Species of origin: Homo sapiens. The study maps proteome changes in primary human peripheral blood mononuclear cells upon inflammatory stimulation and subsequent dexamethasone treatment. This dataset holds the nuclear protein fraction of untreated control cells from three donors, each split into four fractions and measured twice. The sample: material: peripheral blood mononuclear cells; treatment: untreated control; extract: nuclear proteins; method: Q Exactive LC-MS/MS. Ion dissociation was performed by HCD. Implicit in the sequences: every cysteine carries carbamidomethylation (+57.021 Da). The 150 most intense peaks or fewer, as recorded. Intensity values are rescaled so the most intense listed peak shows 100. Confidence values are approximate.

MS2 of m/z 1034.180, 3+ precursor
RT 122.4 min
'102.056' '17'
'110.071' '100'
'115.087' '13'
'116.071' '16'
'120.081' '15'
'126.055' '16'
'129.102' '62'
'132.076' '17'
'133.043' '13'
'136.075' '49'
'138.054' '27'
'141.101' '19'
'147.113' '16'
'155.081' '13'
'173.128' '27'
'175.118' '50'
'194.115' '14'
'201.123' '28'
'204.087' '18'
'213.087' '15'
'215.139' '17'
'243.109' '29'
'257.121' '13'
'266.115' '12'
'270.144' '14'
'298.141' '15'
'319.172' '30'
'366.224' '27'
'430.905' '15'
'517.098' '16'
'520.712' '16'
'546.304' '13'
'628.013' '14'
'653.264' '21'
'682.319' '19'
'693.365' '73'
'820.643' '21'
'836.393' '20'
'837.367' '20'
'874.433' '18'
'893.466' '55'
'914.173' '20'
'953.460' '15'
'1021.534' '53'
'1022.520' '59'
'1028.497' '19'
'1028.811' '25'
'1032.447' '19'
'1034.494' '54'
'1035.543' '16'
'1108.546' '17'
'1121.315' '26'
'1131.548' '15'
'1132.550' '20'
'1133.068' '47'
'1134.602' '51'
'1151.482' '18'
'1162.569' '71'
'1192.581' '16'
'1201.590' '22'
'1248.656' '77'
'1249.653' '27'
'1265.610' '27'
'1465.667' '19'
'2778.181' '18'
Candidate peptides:
* SLNQQGAHSALSSASTSSHNLQSIFNIGSR picked at isotope +1 | high, 85%
Molecular formula: C128H207N43O47
Calculated mass: 3098.5130 Da
Explained intensity: 41%
Bond coverage: 12 of 29
Organism: Homo sapiens
Order not fixed by the main ion series: S1-L2, N3-H8, S9-S12, S13-A14, S15-H19, S23-I24, N26-I27, G28-S29
Annotated peaks: 175.118 -> y(1) +R; 319.172 -> y(3) +GS; 546.304 -> y(5) +NI; 693.365 -> y(6) +F; 893.466 -> y(8) +SI; 1021.534 -> y(9) +Q; 1134.602 -> y(10) +L; 1248.656 -> y(11) +N; 874.433 -> y(16)²⁺; 953.460 -> y(18)²⁺ +SA; 1132.550 -> y(22)²⁺; 201.123 -> b(2) +SL; 836.393 -> b(8); 1192.581 -> y(23)-NH3²⁺; 298.141 -> b(3)-NH3; 682.319 -> b(7)-NH3; 173.128 -> a(2); 257.121 -> int QGA; 110.071 -> H immonium; 120.081 -> F immonium; 1249.653 -> y(11) 13C